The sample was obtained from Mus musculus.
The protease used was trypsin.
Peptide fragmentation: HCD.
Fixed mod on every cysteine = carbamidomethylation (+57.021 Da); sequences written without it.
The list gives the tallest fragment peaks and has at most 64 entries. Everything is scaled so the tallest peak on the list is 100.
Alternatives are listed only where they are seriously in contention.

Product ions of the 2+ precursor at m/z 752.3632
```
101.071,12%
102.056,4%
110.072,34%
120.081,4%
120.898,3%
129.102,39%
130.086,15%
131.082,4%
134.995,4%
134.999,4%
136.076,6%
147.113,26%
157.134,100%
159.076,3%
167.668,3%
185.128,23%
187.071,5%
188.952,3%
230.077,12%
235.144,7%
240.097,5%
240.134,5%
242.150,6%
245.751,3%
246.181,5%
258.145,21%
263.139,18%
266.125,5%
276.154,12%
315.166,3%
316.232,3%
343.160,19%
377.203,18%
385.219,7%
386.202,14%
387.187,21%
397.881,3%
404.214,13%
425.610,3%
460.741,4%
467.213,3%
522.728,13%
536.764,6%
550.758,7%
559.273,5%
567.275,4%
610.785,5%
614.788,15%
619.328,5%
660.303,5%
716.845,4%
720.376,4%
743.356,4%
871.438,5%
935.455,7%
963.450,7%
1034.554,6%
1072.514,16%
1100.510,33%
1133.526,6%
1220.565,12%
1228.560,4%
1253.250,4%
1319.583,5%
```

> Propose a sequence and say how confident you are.
AIGEFDRSSHQEK 0.99

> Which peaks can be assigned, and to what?
  157.134 a2
  129.102 y1-H2O
  110.072 imm(H)
  1100.510 b10
  147.113 y1
  185.128 b2
  258.145 y2-H2O
  387.187 y3-NH3
  1072.514 a10
  130.086 y1-NH3
  614.788 b11^2
  386.202 y3-H2O
  404.214 y3
  276.154 y2
  101.071 imm(Q)
  935.455 a9
  963.450 b9
  550.758 b10^2
  1133.526 y9
  242.150 b3
  871.438 y7
  1319.583 y11
  266.125 internal-HQ
  660.303 y11^2
  187.071 internal-GE
  1228.560 b11
  716.845 y12^2
  743.356 prec-H2O^2
  120.081 imm(F)
  102.056 imm(E)
  567.275 y9^2
  159.076 internal-GE-CO

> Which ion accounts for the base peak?
The signal at m/z 157.134 corresponds to a2, namely the first 2 residues (AI), charge 1+, minus CO.

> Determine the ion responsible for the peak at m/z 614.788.
The peak at m/z 614.788 comes from b11^2, that is, the first 11 residues (AIGEFDRSSHQ), charge 2+.

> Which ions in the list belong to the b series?
b2, b3, b9, b10 and b11.